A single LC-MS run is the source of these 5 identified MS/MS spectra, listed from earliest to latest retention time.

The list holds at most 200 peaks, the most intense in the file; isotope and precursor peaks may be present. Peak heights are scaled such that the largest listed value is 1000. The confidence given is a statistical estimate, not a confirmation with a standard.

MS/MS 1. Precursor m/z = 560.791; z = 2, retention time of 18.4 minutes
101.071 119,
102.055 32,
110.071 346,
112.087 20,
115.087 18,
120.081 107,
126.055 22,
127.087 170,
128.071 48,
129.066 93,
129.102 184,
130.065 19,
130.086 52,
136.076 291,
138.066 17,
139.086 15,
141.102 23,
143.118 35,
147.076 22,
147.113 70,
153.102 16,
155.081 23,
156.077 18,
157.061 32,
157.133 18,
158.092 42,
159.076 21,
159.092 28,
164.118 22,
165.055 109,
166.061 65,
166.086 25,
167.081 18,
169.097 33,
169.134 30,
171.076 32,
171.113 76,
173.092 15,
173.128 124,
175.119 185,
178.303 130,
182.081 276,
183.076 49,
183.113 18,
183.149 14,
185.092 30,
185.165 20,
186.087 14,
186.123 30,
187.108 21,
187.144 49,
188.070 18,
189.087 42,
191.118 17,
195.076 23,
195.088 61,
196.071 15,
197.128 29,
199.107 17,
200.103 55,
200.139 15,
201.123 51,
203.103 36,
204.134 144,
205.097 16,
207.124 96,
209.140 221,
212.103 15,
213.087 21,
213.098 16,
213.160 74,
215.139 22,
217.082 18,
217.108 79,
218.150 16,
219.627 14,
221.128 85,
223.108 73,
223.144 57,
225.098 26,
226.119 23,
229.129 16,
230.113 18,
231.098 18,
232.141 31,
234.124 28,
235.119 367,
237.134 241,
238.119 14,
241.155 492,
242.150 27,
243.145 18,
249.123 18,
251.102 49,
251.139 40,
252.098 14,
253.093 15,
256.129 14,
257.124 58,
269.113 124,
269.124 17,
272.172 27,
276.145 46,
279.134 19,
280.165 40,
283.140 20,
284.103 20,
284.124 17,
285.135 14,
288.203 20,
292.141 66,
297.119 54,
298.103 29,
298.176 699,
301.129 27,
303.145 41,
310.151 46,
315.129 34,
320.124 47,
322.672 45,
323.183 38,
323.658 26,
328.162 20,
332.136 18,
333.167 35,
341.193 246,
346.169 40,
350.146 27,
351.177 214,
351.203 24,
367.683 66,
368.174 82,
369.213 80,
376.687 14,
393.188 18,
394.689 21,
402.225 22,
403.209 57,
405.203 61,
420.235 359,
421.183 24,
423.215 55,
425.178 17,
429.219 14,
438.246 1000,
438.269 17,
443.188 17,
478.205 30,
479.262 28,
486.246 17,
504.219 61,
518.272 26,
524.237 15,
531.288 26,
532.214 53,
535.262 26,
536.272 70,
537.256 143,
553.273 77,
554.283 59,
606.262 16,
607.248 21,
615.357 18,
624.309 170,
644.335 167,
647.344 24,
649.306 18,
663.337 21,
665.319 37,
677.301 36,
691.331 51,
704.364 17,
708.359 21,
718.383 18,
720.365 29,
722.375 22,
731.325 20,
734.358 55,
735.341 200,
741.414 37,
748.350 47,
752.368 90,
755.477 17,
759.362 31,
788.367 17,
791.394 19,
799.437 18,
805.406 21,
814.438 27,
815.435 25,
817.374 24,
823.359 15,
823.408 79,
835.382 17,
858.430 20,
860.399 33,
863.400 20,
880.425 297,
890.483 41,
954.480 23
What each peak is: 101.071 -> imm(Q), 110.071 -> imm(H), 128.071 -> b1, 129.066 -> int GA, 129.102 -> y1-H2O, 130.086 -> y1-NH3, 143.118 -> int LG-CO, 147.113 -> y1, 171.113 -> int LG, 185.092 -> int DP-CO, 186.123 -> y2-H2O, 187.108 -> y2-NH3, 195.088 -> int HG, 200.103 -> int AQ, 204.134 -> y2, 207.124 -> int PH-CO, 213.087 -> int DP, 213.160 -> a2, 223.144 -> b2-H2O, 235.119 -> int PH, 241.155 -> b2, 242.150 -> int LGA, 257.124 -> int GAQ, 280.165 -> b3-H2O, 284.124 -> int ADP, 292.141 -> int PHG, 298.176 -> b3, 315.129 -> int QAD, 323.183 -> y3-H2O, 328.162 -> int GAQA, 341.193 -> y3, 350.146 -> int DPH, 351.203 -> b4-H2O, 367.683 -> y7-H2O^2, 368.174 -> y7-NH3^2, 369.213 -> b4, 376.687 -> y7^2, 420.235 -> y4-H2O, 421.183 -> int ADPH, 438.246 -> y4, 479.262 -> b5-H2O, 535.262 -> y5-H2O, 553.273 -> y5, 624.309 -> y6, 665.319 -> b7-H2O, 734.358 -> y7-H2O, 735.341 -> y7-NH3, 752.368 -> y7, 823.408 -> y8, 863.400 -> y9-NH3, 880.425 -> y9
Top hit: [Formyl]-VLGAQADPHGK
Confidence: high
Lower-ranked matches: none
Elemental formula: C48H77N15O16
Backbone bonds with an ion: 10 of 10

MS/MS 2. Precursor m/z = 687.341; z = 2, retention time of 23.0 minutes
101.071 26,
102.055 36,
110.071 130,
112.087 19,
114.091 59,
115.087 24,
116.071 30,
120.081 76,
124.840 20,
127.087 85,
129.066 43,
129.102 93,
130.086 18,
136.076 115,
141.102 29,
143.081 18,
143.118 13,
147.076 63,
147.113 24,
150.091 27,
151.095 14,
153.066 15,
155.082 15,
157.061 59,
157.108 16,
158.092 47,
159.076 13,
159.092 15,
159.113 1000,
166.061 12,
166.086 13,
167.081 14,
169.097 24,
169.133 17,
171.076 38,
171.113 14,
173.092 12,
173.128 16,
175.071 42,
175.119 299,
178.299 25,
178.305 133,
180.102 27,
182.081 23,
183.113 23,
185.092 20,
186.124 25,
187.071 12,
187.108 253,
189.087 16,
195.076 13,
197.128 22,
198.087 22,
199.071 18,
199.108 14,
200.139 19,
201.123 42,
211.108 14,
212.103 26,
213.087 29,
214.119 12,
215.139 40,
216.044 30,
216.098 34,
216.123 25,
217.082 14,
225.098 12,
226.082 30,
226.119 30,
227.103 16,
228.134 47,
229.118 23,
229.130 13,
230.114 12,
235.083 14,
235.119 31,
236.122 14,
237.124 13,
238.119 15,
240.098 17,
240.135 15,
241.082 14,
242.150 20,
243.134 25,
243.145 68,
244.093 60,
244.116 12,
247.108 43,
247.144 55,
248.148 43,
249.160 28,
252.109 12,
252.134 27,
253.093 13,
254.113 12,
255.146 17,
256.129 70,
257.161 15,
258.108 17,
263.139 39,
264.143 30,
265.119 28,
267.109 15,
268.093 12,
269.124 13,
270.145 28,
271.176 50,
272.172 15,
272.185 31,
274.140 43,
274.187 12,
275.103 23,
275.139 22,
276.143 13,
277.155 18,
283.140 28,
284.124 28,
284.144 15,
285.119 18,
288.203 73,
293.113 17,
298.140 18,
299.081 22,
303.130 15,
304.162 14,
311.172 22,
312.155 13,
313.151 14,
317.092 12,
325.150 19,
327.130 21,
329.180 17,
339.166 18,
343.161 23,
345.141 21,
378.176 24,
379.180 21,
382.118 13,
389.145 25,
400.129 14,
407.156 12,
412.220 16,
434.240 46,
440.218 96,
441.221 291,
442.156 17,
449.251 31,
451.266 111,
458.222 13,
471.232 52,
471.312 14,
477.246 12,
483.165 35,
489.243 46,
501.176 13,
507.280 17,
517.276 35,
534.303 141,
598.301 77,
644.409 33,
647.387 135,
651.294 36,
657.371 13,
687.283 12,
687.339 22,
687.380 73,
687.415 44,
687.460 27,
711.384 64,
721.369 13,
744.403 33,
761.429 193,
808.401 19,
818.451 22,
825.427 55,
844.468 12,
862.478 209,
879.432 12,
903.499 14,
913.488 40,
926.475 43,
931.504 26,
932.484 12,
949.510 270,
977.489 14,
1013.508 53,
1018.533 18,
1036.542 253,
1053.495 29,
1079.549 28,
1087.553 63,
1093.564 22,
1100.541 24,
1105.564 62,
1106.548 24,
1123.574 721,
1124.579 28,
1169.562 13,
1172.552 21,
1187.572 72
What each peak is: 112.087 -> imm(R-NH3), 136.076 -> imm(Y), 157.108 -> y1-H2O, 158.092 -> y1-NH3, 159.113 -> a2, 169.097 -> b2-H2O, 175.119 -> y1, 187.108 -> b2, 256.129 -> b3-H2O, 271.176 -> y2-NH3, 274.140 -> b3, 285.119 -> int STN-H2O, 288.203 -> y2, 303.130 -> int STN, 311.172 -> int TNL-H2O, 329.180 -> int TNL, 343.161 -> b4-H2O, 434.240 -> y3-NH3, 451.266 -> y3, 534.303 -> y4-CH4SO, 598.301 -> y4, 647.387 -> y5-CH4SO, 687.339 -> p^2, 711.384 -> y5, 761.429 -> y6-CH4SO, 808.401 -> y6-NH3, 825.427 -> y6, 862.478 -> y7-CH4SO, 926.475 -> y7, 949.510 -> y8-CH4SO, 1013.508 -> y8, 1036.542 -> y9-CH4SO, 1100.541 -> y9, 1123.574 -> y10-CH4SO, 1124.579 -> y10-CH4SO M+1, 1169.562 -> y10-H2O, 1187.572 -> y10
Top hit: SVSSSTNLM[Oxidation]YIR
Confidence: very high
Lower-ranked matches: none
Elemental formula: C57H96N16O21S
Backbone bonds with an ion: 10 of 11

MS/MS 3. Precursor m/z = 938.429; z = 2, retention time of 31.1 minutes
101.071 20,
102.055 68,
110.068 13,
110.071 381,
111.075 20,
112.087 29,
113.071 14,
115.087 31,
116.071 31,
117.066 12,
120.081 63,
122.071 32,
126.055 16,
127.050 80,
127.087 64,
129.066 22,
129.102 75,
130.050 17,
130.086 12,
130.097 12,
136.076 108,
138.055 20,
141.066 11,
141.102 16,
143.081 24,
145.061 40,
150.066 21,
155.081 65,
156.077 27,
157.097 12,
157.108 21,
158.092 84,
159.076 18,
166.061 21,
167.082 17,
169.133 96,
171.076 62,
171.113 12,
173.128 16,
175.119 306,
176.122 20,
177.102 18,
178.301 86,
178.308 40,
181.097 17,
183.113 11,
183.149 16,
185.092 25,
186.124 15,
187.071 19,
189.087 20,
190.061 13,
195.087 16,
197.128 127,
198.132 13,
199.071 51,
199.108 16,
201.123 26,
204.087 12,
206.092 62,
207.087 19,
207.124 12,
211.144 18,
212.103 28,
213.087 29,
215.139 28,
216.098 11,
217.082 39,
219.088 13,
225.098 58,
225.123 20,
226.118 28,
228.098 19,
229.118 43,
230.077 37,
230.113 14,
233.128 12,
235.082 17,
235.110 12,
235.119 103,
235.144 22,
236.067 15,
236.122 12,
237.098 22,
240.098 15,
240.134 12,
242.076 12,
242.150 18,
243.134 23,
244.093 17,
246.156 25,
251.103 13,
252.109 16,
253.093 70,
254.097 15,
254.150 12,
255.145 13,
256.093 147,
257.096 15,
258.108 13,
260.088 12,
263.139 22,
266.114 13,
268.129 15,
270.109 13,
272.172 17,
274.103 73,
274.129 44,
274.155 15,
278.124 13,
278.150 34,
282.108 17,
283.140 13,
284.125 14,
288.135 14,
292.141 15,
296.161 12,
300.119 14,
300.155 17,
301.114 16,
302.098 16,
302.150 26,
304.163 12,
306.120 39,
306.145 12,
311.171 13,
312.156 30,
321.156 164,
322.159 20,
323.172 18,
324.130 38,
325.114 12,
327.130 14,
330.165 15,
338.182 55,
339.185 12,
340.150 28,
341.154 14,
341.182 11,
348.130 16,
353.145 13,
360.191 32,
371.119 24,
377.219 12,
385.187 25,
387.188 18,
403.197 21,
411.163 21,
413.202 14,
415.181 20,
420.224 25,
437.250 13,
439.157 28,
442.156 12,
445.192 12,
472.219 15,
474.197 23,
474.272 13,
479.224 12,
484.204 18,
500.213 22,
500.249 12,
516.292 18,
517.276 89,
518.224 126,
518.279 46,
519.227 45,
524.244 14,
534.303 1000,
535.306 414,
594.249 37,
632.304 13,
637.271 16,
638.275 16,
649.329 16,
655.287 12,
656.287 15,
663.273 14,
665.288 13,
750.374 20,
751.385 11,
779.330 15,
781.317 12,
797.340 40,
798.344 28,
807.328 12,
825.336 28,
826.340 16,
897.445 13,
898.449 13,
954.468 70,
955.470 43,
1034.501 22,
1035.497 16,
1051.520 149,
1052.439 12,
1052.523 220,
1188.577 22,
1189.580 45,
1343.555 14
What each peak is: 102.055 -> imm(E), 110.071 -> imm(H), 111.075 -> imm(H) M+1, 112.087 -> imm(R-NH3), 117.066 -> a2, 120.081 -> imm(F), 127.050 -> b2-H2O, 127.087 -> int PG-CO, 136.076 -> imm(Y), 145.061 -> b2, 155.081 -> int PG, 157.108 -> y1-H2O, 158.092 -> y1-NH3, 159.076 -> int DA-CO, 169.133 -> int PV-CO, 175.119 -> y1, 176.122 -> y1 M+1, 185.092 -> int DP-CO, 187.071 -> int DA, 189.087 -> int SE-CO, 197.128 -> int PV, 198.132 -> int PV M+1, 199.071 -> int SE-H2O, 201.123 -> int LD-CO, 207.124 -> int HP-CO, 213.087 -> int DP, 215.139 -> int EL-CO, 217.082 -> int SE, 225.098 -> int DH-CO, 225.123 -> int EL-H2O, 229.118 -> int LD, 235.119 -> int HP, 235.144 -> int VY-CO, 236.122 -> int HP M+1, 243.134 -> int EL, 253.093 -> int DH, 254.097 -> int DH M+1, 256.093 -> b3-H2O, 257.096 -> b3-H2O M+1, 263.139 -> int VY, 274.103 -> b3, 288.135 -> int GFT-H2O, 292.141 -> int HPG, 300.155 -> int LDA, 302.098 -> int DAD, 302.150 -> int PGF, 306.145 -> int GFT, 312.156 -> int DPV, 321.156 -> y2-NH3, 322.159 -> y2-NH3 M+1, 324.130 -> int ADH, 330.165 -> int SEL, 338.182 -> y2, 339.185 -> y2 M+1, 360.191 -> int PVY, 387.188 -> b4, 403.197 -> int PGFT, 413.202 -> int TDPV, 415.181 -> int LDAD, 420.224 -> y3-NH3, 437.250 -> y3, 439.157 -> int DADH, 445.192 -> int SELD, 484.204 -> b5-H2O, 516.292 -> y4-H2O, 517.276 -> y4-NH3, 518.224 -> int PGFTD, 518.279 -> y4-NH3 M+1, 519.227 -> int PGFTD M+1, 534.303 -> y4, 535.306 -> y4 M+1, 632.304 -> y5-NH3, 649.329 -> y5, 750.374 -> y6, 797.340 -> a8, 798.344 -> a8 M+1, 807.328 -> b8-H2O, 825.336 -> b8, 826.340 -> b8 M+1, 897.445 -> y7, 898.449 -> y7 M+1, 954.468 -> y8, 955.470 -> y8 M+1, 1034.501 -> y9-NH3, 1035.497 -> y9-NH3 M+1, 1051.520 -> y9, 1188.577 -> y10
Top hit: GSELDADHPGFTDPVYR
Confidence: very high
Lower-ranked matches: none
Elemental formula: C82H118N22O29
Backbone bonds with an ion: 13 of 16

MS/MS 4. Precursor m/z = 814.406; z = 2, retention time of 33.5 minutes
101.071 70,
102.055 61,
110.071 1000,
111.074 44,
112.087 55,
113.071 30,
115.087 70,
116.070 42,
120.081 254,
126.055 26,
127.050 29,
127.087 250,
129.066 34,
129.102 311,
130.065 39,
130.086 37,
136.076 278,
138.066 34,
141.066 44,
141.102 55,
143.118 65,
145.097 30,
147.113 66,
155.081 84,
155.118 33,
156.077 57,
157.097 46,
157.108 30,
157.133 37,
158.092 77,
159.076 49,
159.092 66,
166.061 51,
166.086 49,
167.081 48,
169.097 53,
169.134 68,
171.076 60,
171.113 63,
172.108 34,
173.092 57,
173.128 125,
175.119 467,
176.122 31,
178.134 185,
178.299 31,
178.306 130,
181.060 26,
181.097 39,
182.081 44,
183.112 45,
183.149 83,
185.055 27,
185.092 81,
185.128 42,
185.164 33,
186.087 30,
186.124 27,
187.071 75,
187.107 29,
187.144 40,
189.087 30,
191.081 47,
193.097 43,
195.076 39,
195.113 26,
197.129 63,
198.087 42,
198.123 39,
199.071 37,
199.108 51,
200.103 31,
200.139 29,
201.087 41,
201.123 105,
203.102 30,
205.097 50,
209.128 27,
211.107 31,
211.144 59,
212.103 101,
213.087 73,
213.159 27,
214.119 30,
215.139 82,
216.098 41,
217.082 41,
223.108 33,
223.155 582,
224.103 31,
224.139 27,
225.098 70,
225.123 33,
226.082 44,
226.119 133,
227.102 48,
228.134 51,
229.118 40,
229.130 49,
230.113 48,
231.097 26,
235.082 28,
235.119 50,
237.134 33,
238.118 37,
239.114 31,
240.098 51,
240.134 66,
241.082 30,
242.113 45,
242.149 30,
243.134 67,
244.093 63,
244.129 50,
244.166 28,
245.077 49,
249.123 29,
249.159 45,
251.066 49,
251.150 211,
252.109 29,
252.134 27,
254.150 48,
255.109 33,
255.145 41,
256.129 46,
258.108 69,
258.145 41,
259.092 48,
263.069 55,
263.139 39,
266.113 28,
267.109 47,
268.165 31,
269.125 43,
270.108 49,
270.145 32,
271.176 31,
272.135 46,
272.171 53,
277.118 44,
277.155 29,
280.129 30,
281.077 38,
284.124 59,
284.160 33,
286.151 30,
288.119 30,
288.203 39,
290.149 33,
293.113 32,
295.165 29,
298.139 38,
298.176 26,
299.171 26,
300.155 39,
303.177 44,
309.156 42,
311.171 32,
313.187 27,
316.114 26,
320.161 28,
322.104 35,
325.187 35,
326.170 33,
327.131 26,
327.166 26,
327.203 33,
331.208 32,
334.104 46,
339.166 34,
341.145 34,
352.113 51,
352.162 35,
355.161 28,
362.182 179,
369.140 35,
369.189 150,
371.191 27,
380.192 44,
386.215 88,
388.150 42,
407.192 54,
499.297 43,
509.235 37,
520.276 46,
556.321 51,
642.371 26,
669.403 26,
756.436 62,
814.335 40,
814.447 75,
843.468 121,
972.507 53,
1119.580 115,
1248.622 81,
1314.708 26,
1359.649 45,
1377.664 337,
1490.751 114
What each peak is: 102.055 -> imm(E), 110.071 -> imm(H), 111.074 -> imm(H) M+1, 112.087 -> imm(R-NH3), 120.081 -> imm(F), 143.118 -> int LG-CO, 157.108 -> y1-H2O, 158.092 -> y1-NH3, 171.113 -> int LG, 173.128 -> int SL-CO, 175.119 -> y1, 176.122 -> y1 M+1, 183.112 -> int SL-H2O, 183.149 -> int LP-CO, 189.087 -> int ES-CO, 199.071 -> int ES-H2O, 201.123 -> int SL, 211.144 -> int LP, 212.103 -> int PN, 215.139 -> int IE-CO, 217.082 -> int ES, 223.155 -> a2, 225.123 -> int IE-H2O, 231.097 -> int EE-CO, 240.134 -> int SLG-H2O, 241.082 -> int EE-H2O, 243.134 -> int IE, 249.123 -> int EF-CO, 251.150 -> b2, 258.145 -> int SLG, 259.092 -> int EE, 268.165 -> int GLP, 272.135 -> y2-NH3, 277.118 -> int EF, 325.187 -> int LPN, 362.182 -> b3-H2O, 369.189 -> y3-NH3, 380.192 -> b3, 386.215 -> y3, 499.297 -> y4, 509.235 -> b4, 556.321 -> y5, 669.403 -> y6, 756.436 -> y7, 843.468 -> y8, 972.507 -> y9, 1119.580 -> y10, 1248.622 -> y11, 1359.649 -> y12-H2O, 1377.664 -> y12, 1490.751 -> y13
Top hit: HIEEFESSLGLPNR
Confidence: very high
Lower-ranked matches: none
Elemental formula: C71H110N20O24
Backbone bonds with an ion: 12 of 13

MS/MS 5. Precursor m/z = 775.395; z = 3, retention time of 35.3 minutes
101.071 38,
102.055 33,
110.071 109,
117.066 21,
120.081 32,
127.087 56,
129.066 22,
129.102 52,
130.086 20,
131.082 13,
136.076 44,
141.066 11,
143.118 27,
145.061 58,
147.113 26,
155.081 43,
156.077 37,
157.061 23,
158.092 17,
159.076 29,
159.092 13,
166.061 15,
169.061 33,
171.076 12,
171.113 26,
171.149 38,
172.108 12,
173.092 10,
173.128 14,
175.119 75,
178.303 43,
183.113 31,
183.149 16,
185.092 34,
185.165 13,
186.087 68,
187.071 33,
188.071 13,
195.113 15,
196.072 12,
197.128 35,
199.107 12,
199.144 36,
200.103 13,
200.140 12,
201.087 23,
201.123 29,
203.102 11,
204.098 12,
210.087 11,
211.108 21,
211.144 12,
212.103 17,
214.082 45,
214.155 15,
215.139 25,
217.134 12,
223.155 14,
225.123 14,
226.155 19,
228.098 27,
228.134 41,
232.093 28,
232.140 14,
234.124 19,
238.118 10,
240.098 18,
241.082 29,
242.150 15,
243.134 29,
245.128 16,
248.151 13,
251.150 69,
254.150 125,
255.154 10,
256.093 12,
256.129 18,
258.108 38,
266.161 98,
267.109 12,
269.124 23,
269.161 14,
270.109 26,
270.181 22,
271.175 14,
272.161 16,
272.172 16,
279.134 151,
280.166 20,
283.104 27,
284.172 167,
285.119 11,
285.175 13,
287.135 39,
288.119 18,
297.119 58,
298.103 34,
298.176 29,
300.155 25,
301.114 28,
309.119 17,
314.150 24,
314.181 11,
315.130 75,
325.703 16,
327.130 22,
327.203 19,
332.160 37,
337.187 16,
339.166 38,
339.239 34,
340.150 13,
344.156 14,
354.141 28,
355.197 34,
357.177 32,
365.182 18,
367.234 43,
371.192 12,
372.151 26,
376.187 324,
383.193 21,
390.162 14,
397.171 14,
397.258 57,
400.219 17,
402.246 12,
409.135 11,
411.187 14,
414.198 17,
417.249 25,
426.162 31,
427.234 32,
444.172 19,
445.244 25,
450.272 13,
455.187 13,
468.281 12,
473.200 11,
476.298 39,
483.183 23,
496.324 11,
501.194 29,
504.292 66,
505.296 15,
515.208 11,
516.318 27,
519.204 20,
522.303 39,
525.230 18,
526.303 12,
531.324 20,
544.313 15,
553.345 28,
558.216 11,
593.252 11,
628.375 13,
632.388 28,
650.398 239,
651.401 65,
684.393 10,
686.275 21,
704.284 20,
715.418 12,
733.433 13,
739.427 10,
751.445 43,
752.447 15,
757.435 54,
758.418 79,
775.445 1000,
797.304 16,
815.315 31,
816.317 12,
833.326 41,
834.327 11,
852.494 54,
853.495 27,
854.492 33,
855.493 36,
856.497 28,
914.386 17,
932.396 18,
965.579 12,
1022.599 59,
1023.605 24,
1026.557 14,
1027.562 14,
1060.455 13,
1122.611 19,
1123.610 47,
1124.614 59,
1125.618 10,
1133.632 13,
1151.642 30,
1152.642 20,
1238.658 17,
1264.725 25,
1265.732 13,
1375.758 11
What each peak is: 101.071 -> imm(Q), 102.055 -> imm(E), 110.071 -> imm(H), 117.066 -> a2, 129.102 -> y1-H2O, 130.086 -> y1-NH3, 145.061 -> b2, 147.113 -> y1, 204.098 -> a3, 214.082 -> b3-H2O, 232.093 -> b3, 238.118 -> int TPG-H2O, 240.098 -> int AEG-H2O, 254.150 -> int PGV, 255.154 -> int PGV M+1, 256.129 -> int TPG, 258.108 -> int AEG, 266.161 -> y2-H2O, 270.109 -> int SAE-H2O, 270.181 -> int GVI, 272.161 -> int GLT, 284.172 -> y2, 285.175 -> y2 M+1, 288.119 -> int SAE, 297.119 -> int EGQ-H2O, 300.155 -> int LEG, 301.114 -> b4-H2O, 315.130 -> int EGQ, 325.703 -> y6^2, 339.166 -> int QEV-H2O, 355.197 -> int TPGV, 357.177 -> int QEV, 367.234 -> int PGVI, 371.192 -> int QLE, 372.151 -> b5-H2O, 390.162 -> b5, 397.258 -> y3, 414.198 -> int GQEV, 444.172 -> int EGQE, 496.324 -> y4, 501.194 -> b6-H2O, 504.292 -> int PGVIH, 505.296 -> int PGVIH M+1, 519.204 -> b6, 553.345 -> y5, 558.216 -> b7-H2O, 650.398 -> y6, 651.401 -> y6 M+1, 686.275 -> b8-H2O, 704.284 -> b8, 733.433 -> y7-H2O, 751.445 -> y7, 752.447 -> y7 M+1, 815.315 -> b9-H2O, 816.317 -> b9-H2O M+1, 833.326 -> b9, 834.327 -> b9 M+1, 852.494 -> y8, 853.495 -> y8 M+1, 914.386 -> b10-H2O, 932.396 -> b10, 965.579 -> y9, 1022.599 -> y10, 1023.605 -> y10 M+1, 1060.455 -> b11, 1133.632 -> y11-H2O, 1151.642 -> y11, 1152.642 -> y11 M+1, 1264.725 -> y12, 1265.732 -> y12 M+1, 1375.758 -> y13-NH3
Top hit: SGSSAEGQEVQLEGLTTPGVIHK
Confidence: very high
Lower-ranked matches: none
Elemental formula: C98H162N28O37
Backbone bonds with an ion: 19 of 22

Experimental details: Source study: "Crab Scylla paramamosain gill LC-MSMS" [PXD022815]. The specimen is from Scylla paramamosain. Gill proteins extracted with 8 M urea and sonication, cleaned up, separated by SDS-PAGE in five fractions, in-gel trypsin digestion, fractions pooled; C18 nanoLC with 194 min gradient on Orbitrap Fusion Lumos, DDA HCD; MaxQuant LFQ. Digestion protease: trypsin. Measured on Orbitrap Fusion Lumos (HCD).